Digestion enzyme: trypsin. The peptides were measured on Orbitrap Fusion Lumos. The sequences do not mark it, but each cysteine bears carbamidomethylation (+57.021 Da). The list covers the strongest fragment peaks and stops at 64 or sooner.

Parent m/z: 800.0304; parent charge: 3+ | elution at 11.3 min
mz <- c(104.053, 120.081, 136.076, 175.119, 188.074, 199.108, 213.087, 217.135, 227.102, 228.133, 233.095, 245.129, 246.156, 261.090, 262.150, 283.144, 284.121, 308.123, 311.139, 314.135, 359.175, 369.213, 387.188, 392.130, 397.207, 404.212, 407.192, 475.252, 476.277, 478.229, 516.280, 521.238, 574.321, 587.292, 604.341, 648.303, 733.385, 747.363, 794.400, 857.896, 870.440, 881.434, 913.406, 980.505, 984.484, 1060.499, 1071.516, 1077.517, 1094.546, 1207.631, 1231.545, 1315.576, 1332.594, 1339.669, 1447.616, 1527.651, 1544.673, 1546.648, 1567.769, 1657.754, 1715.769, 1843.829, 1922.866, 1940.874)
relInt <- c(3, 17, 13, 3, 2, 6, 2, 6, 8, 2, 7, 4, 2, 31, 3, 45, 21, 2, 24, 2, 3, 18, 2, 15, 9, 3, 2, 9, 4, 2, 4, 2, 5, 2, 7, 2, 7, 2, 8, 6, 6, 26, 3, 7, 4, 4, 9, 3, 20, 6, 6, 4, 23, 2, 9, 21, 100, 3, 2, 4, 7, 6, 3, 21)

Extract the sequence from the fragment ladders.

Precursor record: m/z 800.0304 | charge 3+ | neutral mass 2397.069 Da.

y series, read from the C-terminus, starting from water plus a proton (19.018):
y1 175.119: +156.101 = R
y2 262.150: +87.031 = S
y4 476.277: +214.127 = a gap that may be L/I + T (this step gives no order)
y5 604.341: +128.064 = Q
y6 733.385: +129.044 = E
y7 870.440: +137.055 = H
y8 984.484: +114.044 = N
y9 1071.516: +87.032 = S
y10 1231.545: +160.029 = C(+57.02)
y11 1332.594: +101.049 = T
y12 1447.616: +115.022 = D
y13 1544.673: +97.057 = P
y14 1657.754: +113.081 = L/I
y? 1843.829: +186.075 = a gap that may be W, or A + D, or E + G (this step gives no order)
y? 1940.874: +97.045 = P
Between the last y ion and the whole peptide (MH+): 457.20 = a gap (residues unknown)

What the steps support is [gap 457.20]P[gap 186.075]LPDTCSNHEQ[gap 214.127]SR; they leave the rest open. L is written for L/I.

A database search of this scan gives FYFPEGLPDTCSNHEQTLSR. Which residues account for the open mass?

457.20 Da is FYF, whose residues add up to 457.200.
186.075 Da is EG, whose residues add up to 186.064.
214.127 Da is TL, whose residues add up to 214.132.
Total: 2397.070 Da calculated, 2397.069 Da from the precursor.

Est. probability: 0.99
Peak annotations:
175.119  y1 +R
262.150  y2 +S
476.277  y4 +TL
604.341  y5 +Q
733.385  y6 +E
870.440  y7 +H
984.484  y8 +N
1071.516  y9 +S
1231.545  y10 +C
1332.594  y11 +T
1447.616  y12 +D
1544.673  y13 +P
1657.754  y14 +L
857.896  y15^2 +G
1843.829  y16 +E
1940.874  y17 +P
311.139  b2 +FY
1315.576  y11-NH3
1527.651  y13-NH3
913.406  y16-H2O^2
1922.866  y17-H2O
283.144  a2
199.108  internal-PE-CO
213.087  internal-PD
217.135  internal-FP-CO
227.102  internal-PE
245.129  internal-FP
314.135  internal-PDT
397.207  internal-PEGL
120.081  immonium F
136.076  immonium Y